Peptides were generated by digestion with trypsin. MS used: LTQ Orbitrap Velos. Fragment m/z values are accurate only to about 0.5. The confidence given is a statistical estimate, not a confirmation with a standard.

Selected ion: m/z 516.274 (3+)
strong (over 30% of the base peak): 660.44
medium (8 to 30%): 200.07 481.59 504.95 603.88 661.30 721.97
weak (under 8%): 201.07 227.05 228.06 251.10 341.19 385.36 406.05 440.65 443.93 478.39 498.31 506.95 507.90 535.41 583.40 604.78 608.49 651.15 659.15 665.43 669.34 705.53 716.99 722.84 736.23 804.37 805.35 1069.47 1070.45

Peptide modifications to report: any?
Yes. To be listed: a heavy SILAC label on K9 and a heavy SILAC label on K12.

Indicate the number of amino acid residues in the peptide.
12 residues long.

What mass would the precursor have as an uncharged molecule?
It is 1545.800 Da, since (m/z − 1.00728) × 3 gives that value.

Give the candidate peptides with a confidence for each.
NIIHEEVEK[+8.0142]YEK[+8.0142] (confident)

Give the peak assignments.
[(660.44, "y10²⁺"), (603.88, "y9²⁺"), (200.07, "a2"), (716.99, "y11²⁺"), (228.06, "b2"), (440.65, "y10³⁺"), (406.05, "y6²⁺"), (736.23, "b6"), (1069.47, "y8"), (341.19, "b3"), (1070.45, "y8 isotope")]